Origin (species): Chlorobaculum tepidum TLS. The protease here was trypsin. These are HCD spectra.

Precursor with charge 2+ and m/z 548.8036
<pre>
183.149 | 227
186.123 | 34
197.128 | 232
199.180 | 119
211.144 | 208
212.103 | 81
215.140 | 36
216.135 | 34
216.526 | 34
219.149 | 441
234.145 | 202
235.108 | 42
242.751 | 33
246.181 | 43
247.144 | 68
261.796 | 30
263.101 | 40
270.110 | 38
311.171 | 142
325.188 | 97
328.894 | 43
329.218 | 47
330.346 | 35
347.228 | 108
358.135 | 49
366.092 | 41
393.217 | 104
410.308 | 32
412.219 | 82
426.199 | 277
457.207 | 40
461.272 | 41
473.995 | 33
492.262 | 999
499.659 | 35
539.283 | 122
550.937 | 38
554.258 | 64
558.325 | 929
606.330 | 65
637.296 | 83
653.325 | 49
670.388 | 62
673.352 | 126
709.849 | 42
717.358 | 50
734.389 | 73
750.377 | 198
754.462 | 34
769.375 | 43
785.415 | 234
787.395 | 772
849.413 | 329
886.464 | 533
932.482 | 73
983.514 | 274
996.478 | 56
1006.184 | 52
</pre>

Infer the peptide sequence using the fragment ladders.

The precursor is at m/z 548.8036, its charge is 2+, and its neutral mass is 1095.593 Da.

y ladder as read from the C-terminus, with water plus a proton (19.018) as the base:
y2 234.145: +215.127 = a mass that would fit K + S
y3 347.228: +113.083 = L/I
y4 461.272: +114.044 = N
y5 558.325: +97.053 = P
y6 673.352: +115.027 = D
y7 787.395: +114.043 = N
y8 886.464: +99.069 = V
y9 983.514: +97.050 = P
Spacing between the final y ion and MH+: 113.09 = L/I

We read the b series from the N-terminus, starting from a proton (1.007):
b2 211.144: +210.137 = a mass that would fit L/I + P
b(n) 539.283: +328.139 = unidentified residues
b(n) 750.377: +211.094 = a mass that would fit N + P
What is left from the last b ion to MH+ less water: 328.21 = unidentified residues

From these steps alone: LPVNDPNL[215.127]. L = Leu or Ile.

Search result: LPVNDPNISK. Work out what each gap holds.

- SK: calculated 215.127, observed 215.127
Calculated mass 1095.592 Da; observed 1095.593 Da.

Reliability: confident
Interpreted peaks: 234.145 is y2, 347.228 is y3, 461.272 is y4, 558.325 is y5, 673.352 is y6, 787.395 is y7, 886.464 is y8, 983.514 is y9, 492.262 is y9^2+, 211.144 is b2, 539.283 is b5, 750.377 is b7, 216.135 is y2-H2O, 329.218 is y3-H2O, 932.482 is b9-H2O, 183.149 is a2, 197.128 is internal-PV, 212.103 is internal-PN, 311.171 is internal-PVN, 325.188 is internal-PNI, 412.219 is internal-PNIS, 426.199 is internal-PVND, 637.296 is internal-PVNDPN
Apparently also in the isolation window: VFDQNVM[Oxidation]VK (2+), giving 246.181 is y2, 247.144 is b2, 393.217 is y3, 606.330 is y5, 734.389 is y6, 849.413 is y7, 996.478 is y8